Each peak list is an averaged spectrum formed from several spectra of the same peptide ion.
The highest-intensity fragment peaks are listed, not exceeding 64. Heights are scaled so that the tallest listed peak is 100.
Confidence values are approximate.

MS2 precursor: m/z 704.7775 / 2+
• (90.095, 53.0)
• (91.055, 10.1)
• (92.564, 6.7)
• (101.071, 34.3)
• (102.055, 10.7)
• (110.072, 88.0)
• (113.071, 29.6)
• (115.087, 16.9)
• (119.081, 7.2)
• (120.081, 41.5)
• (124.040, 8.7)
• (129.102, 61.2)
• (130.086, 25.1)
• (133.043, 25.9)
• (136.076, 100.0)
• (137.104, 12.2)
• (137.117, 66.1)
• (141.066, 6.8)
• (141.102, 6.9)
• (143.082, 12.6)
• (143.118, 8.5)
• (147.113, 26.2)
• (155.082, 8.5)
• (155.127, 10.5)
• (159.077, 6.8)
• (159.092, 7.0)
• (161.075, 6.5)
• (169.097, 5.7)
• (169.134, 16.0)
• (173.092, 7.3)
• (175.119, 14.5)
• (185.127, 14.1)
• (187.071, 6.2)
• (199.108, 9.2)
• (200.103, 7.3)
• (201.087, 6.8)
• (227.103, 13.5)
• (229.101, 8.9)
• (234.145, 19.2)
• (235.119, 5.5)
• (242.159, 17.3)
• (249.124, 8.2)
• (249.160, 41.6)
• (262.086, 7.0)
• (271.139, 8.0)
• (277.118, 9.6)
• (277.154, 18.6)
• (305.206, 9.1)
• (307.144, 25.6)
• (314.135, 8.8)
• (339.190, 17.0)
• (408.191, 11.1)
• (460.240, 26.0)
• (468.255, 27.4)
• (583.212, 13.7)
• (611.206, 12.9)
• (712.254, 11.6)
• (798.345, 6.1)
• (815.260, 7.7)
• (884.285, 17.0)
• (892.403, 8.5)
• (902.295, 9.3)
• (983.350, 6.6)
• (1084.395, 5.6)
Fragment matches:
- 147.113: y1 +K
- 307.144: y2 +C[Carbamidomethyl]
- 408.191: y3 +T
- 798.345: y7
- 611.206: b5
- 712.254: b6 +T
- 815.260: b7 +C
- 902.295: b8 +S
- 129.102: y1-18
- 130.086: y1-17
- 884.285: b8-18
- 983.350: b9-18
- 1084.395: b10-18
- 229.101: a2
- 583.212: a5
- 110.072: imm. H
- 133.043: imm. C(cam)
Best match: C[Pyro-carbamidomethyl]IGC[Carbamidomethyl]HTCSVTC[Carbamidomethyl]K [very high]
Theoretical neutral mass: 1407.5403 Da
Share of listed intensity explained: 31%

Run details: Sampled organism(s): Escherichia coli. Ions fragmented via HCD.